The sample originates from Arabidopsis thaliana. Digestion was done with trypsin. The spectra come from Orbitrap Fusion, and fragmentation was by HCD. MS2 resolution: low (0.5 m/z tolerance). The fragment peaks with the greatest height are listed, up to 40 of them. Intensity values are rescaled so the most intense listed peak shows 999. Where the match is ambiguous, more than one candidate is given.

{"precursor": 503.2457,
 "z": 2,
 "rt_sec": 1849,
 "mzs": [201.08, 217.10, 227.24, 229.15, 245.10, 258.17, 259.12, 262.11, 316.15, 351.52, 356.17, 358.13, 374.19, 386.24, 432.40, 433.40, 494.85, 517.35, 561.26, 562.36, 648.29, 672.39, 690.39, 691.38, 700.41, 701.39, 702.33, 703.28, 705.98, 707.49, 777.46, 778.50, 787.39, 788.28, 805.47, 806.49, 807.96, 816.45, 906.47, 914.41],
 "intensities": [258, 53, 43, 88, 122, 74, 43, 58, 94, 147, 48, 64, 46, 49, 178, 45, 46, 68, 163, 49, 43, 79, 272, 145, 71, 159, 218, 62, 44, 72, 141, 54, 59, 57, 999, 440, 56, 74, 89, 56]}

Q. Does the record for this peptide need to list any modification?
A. Nope.

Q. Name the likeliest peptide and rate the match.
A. SLDEEGISR
Confidence in the match: confident
Also possible: none

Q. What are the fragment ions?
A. {"b2": 201.08, "y2-NH3": 245.10, "y2": 262.11, "b3": 316.15, "y3-NH3": 358.13, "y4": 432.40, "y4 isotope": 433.40, "y5": 561.26, "y5 isotope": 562.36, "y6-H2O": 672.39, "y6": 690.39, "y6 isotope": 691.38, "y7-H2O": 787.39, "y7": 805.47, "y7 isotope": 806.49}

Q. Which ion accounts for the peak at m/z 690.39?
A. The ion at m/z 690.39 is y6, corresponding to the last 6 residues (EEGISR), charge 1+.

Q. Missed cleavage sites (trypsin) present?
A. Zero.